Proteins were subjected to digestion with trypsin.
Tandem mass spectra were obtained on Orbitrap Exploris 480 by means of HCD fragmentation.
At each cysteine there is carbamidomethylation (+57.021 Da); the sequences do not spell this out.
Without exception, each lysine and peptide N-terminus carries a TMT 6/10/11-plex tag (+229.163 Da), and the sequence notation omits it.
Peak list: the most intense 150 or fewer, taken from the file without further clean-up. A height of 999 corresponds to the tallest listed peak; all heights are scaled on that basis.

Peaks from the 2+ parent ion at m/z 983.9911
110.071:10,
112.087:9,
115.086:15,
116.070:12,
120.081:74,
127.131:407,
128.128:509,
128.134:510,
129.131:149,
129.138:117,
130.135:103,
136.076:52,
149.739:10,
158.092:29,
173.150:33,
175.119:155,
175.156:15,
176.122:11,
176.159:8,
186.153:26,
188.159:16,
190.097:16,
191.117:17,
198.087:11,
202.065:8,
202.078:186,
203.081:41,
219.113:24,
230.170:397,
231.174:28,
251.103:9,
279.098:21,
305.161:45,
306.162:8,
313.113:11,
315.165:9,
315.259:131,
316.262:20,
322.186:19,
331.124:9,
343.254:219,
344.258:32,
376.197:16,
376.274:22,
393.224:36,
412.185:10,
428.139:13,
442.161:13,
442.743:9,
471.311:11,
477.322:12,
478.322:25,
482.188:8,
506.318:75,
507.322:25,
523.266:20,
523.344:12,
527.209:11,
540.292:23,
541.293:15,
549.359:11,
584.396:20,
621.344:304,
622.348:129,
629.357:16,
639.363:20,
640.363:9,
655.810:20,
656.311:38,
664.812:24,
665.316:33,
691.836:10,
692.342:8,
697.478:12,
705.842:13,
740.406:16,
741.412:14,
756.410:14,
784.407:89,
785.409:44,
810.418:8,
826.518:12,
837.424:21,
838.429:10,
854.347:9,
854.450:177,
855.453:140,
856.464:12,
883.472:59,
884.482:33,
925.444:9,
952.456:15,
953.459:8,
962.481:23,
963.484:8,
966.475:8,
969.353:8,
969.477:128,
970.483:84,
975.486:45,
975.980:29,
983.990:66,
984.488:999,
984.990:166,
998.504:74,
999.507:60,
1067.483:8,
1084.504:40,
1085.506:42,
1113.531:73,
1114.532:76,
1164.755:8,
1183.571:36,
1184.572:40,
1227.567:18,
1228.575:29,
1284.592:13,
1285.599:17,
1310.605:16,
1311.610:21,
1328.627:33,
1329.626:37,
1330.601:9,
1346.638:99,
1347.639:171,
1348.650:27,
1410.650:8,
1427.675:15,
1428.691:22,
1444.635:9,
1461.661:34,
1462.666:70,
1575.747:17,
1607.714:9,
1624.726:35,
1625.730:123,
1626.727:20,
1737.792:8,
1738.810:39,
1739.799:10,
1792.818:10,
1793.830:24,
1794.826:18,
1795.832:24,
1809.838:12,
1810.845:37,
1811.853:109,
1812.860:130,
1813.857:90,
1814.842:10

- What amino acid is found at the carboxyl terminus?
  R, arginine.

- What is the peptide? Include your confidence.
  LYDYVDDNTVFAFR
Posterior probability: 99%

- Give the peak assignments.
  R-NH3 immonium 112.087, F immonium 120.081, reporter 127.131, reporter 128.128, reporter 128.134, reporter 129.131, reporter 129.138, reporter 130.135, Y immonium 136.076, y1-NH3 158.092, y1 175.119, y1 iso1 176.122, internal-FA-CO 191.117, internal-FA 219.113, intact tag 230.170, intact tag iso1 231.174, internal-YD-CO 251.103, internal-YD 279.098, y2-NH3 305.161, y2-NH3 iso1 306.162, internal-DNT-H2O 313.113, internal-NTV 315.165, a1 315.259, a1 iso1 316.262, y2 322.186, internal-DNT 331.124, b1 343.254, b1 iso1 344.258, y3-NH3 376.197, y3 393.224, internal-YDY 442.161, a2 478.322, b2 506.318, b2 iso1 507.322, y4-NH3 523.266, y4 540.292, y4 iso1 541.293, b3 621.344, b3 iso1 622.348, y5 639.363, y5 iso1 640.363, y11-H2O(2+) 664.812, y11-NH3(2+) 665.316, y6 740.406, y6 iso1 741.412, a4 756.410, b4 784.407, b4 iso1 785.409, y7-NH3 837.424, y7-NH3 iso1 838.429, y7 854.450, y7 iso1 855.453, y7 iso2 856.464, b5 883.472, b5 iso1 884.482, y8-NH3 952.456, y8-NH3 iso1 953.459, y8 969.477, y8 iso1 970.483, prec-NH3(2+) 975.486, prec-NH3(2+) iso1 975.980, prec(2+) 983.990, b6 998.504, b6 iso1 999.507, y9-NH3 1067.483, y9 1084.504, y9 iso1 1085.506, b7 1113.531, b7 iso1 1114.532, y10 1183.571, y10 iso1 1184.572, b8 1227.567, b9-H2O 1310.605, b9-H2O iso1 1311.610, b9 1328.627, b9 iso1 1329.626, y11 1346.638, b10-NH3 1410.650, b10 1427.675, y12-NH3 1444.635, y12 1461.661, y13-NH3 1607.714, y13 1624.726

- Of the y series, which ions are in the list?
  y1, y2, y3, y4, y5, y6, y7, y8, y9, y10, y11, y12 and y13.

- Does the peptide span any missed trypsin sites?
  It has none.

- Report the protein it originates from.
  Acetyl-CoA hydrolase/transferase family protein (EG352_20260, A0AAD0YZG7, Chryseobacterium indologenes), residues 270 to 283; the same sequence is also encoded elsewhere (other genes: 2).